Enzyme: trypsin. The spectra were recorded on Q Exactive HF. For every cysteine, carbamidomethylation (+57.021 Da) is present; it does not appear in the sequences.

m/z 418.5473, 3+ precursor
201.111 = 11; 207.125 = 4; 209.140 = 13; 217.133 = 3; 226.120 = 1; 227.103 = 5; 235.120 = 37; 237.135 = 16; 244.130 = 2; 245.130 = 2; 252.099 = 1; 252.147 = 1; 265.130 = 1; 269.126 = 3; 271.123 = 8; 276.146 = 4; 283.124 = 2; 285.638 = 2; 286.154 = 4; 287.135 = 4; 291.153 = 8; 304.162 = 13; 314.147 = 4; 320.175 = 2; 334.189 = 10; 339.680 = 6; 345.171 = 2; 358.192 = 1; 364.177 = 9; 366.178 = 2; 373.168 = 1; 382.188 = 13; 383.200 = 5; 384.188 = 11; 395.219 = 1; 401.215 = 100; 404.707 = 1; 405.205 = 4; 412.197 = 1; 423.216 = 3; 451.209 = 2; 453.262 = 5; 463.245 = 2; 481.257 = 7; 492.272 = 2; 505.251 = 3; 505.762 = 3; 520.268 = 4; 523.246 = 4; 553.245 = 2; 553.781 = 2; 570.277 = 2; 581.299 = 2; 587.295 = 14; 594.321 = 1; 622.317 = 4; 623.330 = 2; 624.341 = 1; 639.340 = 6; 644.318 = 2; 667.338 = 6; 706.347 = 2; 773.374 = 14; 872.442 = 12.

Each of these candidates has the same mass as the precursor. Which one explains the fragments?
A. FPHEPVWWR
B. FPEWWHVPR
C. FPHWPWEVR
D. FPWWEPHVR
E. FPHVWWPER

E fits best.

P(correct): 99%
Ion assignments:
201.11  y3 2+
207.13  PH-CO internal
209.14  HV-CO internal
217.13  a2
227.10  PE internal
235.12  PH internal
237.14  HV internal
245.13  b2
285.64  y4-NH3 2+
286.15  y2-H2O
287.14  y2-NH3
304.16  y2
334.19  PHV internal
345.17  WW-CO internal
364.18  b3-H2O
373.17  WW internal
382.19  b3
384.19  y3-NH3
401.22  y3
423.22  HVW internal
453.26  a4
463.25  b4-H2O
481.26  b4
505.25  y7 2+
520.27  PHVW internal
553.78  y8 2+
587.30  y4
639.34  a5
667.34  b5
706.35  PHVWW internal
773.37  y5
872.44  y6